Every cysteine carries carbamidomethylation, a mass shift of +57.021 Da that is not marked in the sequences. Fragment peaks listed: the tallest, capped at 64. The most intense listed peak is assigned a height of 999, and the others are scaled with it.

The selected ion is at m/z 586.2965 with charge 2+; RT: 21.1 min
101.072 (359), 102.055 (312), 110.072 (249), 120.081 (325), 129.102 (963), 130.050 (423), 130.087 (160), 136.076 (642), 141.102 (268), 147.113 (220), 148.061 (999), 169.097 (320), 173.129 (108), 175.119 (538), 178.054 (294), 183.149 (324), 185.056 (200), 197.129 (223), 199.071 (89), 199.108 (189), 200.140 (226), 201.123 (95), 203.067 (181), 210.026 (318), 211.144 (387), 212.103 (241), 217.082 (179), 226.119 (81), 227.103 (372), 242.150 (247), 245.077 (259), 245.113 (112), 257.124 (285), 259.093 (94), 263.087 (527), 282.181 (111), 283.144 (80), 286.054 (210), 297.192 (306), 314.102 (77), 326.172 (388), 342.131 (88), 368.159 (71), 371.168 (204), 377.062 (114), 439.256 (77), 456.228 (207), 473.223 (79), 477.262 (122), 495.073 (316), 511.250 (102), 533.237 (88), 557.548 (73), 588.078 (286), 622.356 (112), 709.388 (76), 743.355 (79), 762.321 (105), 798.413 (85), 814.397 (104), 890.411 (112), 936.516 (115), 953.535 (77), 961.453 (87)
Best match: LPAKPEVSSDE
How sure: almost certain, 99%
Formula: C50H82N12O20
Monoisotopic mass: 1170.5768 Da
Error: +1.4 ppm
Intensity explained: 30%
Backbone bonds with an ion: 5 of 10
Protein match: Trifunctional enzyme subunit alpha, mitochondrial (Hadha, Q8BMS1)
Location: 661-671
Identified fragments: 148.061 (y1) | 263.087 (y2) | 762.321 (y7) | 890.411 (y8) | 961.453 (y9) | 211.144 (b2) | 282.181 (b3) | 130.050 (y1-H2O) | 245.077 (y2-H2O) | 183.149 (a2) | 297.192 (internal-PAK) | 326.172 (internal-PEV) | 622.356 (internal-PAKPEV) | 102.055 (E immonium)

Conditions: Source species: Mus musculus. The study asks whether obesity and type 2 diabetes-like metabolic conditions increase glycation, glycoxidation and carbonylation of proteins in antigen presenting cells. Dendritic cells were isolated from leptin-deficient Ob/Ob mice and age-matched C57BL/6 controls in biological triplicates, and label-free bottom-up proteomics mapped redox-mediated post-translational modifications. Digested with trypsin. Measurements were performed with Q Exactive HF as the instrument.